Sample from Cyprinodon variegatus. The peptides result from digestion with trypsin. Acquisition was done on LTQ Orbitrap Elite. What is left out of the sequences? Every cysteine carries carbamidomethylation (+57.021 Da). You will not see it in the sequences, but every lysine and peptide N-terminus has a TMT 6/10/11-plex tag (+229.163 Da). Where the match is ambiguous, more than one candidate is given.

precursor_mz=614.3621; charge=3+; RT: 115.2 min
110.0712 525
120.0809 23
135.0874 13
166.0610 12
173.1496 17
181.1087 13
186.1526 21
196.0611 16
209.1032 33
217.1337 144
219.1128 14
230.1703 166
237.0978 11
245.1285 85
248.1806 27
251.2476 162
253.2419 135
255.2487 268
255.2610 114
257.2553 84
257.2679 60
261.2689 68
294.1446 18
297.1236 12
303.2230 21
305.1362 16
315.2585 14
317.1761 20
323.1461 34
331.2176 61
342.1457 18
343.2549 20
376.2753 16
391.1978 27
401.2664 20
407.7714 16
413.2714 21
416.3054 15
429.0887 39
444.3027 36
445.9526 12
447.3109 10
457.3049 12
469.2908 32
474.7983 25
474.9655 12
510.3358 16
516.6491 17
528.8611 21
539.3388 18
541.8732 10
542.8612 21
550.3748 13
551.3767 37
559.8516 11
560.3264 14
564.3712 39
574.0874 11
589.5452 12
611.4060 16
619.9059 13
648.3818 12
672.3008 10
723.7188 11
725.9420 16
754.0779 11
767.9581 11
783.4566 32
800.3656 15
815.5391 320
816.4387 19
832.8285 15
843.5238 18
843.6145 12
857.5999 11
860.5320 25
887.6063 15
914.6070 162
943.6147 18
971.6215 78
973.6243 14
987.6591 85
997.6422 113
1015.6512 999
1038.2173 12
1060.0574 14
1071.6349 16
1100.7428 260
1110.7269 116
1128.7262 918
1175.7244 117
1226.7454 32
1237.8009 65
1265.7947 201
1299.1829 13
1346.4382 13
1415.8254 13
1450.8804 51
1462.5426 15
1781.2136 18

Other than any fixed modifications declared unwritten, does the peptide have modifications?
No modification to report.

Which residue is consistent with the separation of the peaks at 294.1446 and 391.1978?
The residue matching the gap of 97.0532 is proline (P), residue mass 97.0528.

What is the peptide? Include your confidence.
IKDVTIHANPFAG
Estimated confidence: near certain

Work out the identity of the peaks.
110.0712 [imm(H)]; 120.0809 [imm(F)]; 181.1087 [int HA-CO]; 209.1032 [int HA]; 217.1337 [int PF-CO]; 219.1128 [int FA]; 230.1703 [cleaved tag]; 245.1285 [int PF]; 294.1446 [y3]; 315.2585 [a1]; 323.1461 [int HAN]; 343.2549 [b1]; 391.1978 [y4]; 725.9420 [b9++]; 815.5391 [b3]; 914.6070 [b4]; 987.6591 [a5]; 997.6422 [b5-H2O]; 1015.6512 [b5]; 1100.7428 [a6]; 1110.7269 [b6-H2O]; 1128.7262 [b6]; 1237.8009 [a7]; 1265.7947 [b7]; 1450.8804 [b9]

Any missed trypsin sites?
Cleavage did not occur after K2; the total is 1.